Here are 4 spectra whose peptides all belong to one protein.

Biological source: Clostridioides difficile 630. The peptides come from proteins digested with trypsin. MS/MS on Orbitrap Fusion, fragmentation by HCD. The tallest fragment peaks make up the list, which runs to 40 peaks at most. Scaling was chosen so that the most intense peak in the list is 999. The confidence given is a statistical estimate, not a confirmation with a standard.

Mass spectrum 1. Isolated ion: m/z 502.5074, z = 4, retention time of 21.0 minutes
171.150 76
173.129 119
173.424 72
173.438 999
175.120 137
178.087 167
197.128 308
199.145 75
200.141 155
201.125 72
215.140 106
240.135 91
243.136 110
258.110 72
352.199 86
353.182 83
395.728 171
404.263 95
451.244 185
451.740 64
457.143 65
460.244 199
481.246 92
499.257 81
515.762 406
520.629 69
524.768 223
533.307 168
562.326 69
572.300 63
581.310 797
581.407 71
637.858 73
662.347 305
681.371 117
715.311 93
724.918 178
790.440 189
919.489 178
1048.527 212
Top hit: QIQEM[+15.9949]SIIEEKEEKTR
Confidence in the match: 99%
Explained peaks: 175.120 [y1 +R] | 404.263 [y3 +KT] | 533.307 [y4 +E] | 662.347 [y5 +E] | 790.440 [y6 +K] | 395.728 [y6^2] | 919.489 [y7 +E] | 460.244 [y7^2] | 1048.527 [y8 +E] | 524.768 [y8^2] | 581.310 [y9^2 +I] | 637.858 [y10^2 +I] | 681.371 [y11^2 +S] | 499.257 [b4] | 451.244 [y7-18^2] | 451.740 [y7-17^2] | 515.762 [y8-18^2] | 572.300 [y9-18^2] | 352.199 [b3-18] | 353.182 [b3-17] | 481.246 [b4-18] | 715.311 [b6-18] | 173.129 [internal SI-28] | 201.125 [internal SI] | 215.140 [internal IE-28] | 243.136 [internal IE] | 258.110 [internal QE]

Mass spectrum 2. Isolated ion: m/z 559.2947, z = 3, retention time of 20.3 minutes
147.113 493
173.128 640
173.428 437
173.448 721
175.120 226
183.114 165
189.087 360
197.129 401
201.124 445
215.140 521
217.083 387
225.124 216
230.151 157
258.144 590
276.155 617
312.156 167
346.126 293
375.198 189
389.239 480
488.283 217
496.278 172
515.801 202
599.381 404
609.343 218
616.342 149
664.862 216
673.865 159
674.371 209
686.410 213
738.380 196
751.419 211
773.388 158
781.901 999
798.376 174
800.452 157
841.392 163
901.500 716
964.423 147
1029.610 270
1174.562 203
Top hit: ISEESTKTNSPIIEK
Confidence in the match: 99%
Explained peaks: 147.113 [y1 +K] | 276.155 [y2 +E] | 389.239 [y3 +I] | 599.381 [y5 +PI] | 686.410 [y6 +S] | 800.452 [y7 +N] | 901.500 [y8 +T] | 1029.610 [y9 +K] | 609.343 [y11^2 +ST] | 673.865 [y12^2 +E] | 738.380 [y13^2 +E] | 781.901 [y14^2 +S] | 201.124 [b2 +IS] | 1174.562 [b11] | 258.144 [y2-18] | 664.862 [y12-18^2] | 773.388 [y14-17^2] | 183.114 [b2-18] | 312.156 [b3-18] | 173.128 [a2] | 189.087 [internal ST] | 217.083 [internal SE] | 230.151 [internal TK] | 346.126 [internal SEE] | 674.371 [y12^2+i]

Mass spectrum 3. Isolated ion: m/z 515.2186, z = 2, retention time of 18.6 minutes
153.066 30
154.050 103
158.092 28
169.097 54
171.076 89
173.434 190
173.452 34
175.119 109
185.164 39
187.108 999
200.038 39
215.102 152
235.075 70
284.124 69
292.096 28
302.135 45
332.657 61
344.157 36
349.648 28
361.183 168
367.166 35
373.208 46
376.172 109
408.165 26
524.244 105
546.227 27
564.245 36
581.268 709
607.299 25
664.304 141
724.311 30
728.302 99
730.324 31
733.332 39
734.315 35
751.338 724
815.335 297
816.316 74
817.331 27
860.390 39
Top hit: DVSM[+15.9949]GYGER
Confidence in the match: 99%
Explained peaks: 175.119 [y1 +R] | 361.183 [y3 +GE] | 524.244 [y4 +Y] | 581.268 [y5 +G] | 728.302 [y6 +M[+15.9949]] | 815.335 [y7 +S] | 215.102 [b2 +DV] | 302.135 [b3 +S] | 158.092 [y1-17] | 344.157 [y3-17] | 564.245 [y5-17] | 664.304 [y6-64] | 751.338 [y7-64] | 284.124 [b3-18] | 187.108 [a2] | 235.075 [internal SM[+15.9949]] | 292.096 [internal SM[+15.9949]G]

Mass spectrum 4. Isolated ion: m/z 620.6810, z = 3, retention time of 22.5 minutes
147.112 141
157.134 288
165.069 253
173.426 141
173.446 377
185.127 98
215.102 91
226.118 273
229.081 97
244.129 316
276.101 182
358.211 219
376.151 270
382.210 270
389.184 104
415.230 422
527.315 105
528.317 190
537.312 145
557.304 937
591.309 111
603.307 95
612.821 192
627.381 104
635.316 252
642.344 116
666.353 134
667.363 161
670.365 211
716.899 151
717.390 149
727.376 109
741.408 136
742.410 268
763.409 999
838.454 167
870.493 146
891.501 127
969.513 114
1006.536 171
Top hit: ALDKVDVLDKPEAYRK
Confidence in the match: 99%
Explained peaks: 147.112 [y1 +K] | 537.312 [y4 +AYR] | 666.353 [y5 +E] | 763.409 [y6 +P] | 382.210 [y6^2] | 891.501 [y7 +K] | 1006.536 [y8 +D] | 667.363 [y11^2 +DVL] | 716.899 [y12^2 +V] | 838.454 [y14^2 +DK] | 185.127 [b2 +AL] | 527.315 [b5 +DKV] | 642.344 [b6 +D] | 741.408 [b7 +V] | 969.513 [b9 +LD] | 157.134 [a2]

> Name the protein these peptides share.
ABC-type transport system, ATP-binding protein (CD630_01700, Q18CQ9).

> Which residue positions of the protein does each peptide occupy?
ISEESTKTNSPIIEK (108-122), ALDKVDVLDKPEAYRK (301-316), DVSMGYGER (337-345), QIQEMSIIEEKEEKTR (540-555).

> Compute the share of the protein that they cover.
They cover 9% of the protein, 56 of its 637 residues.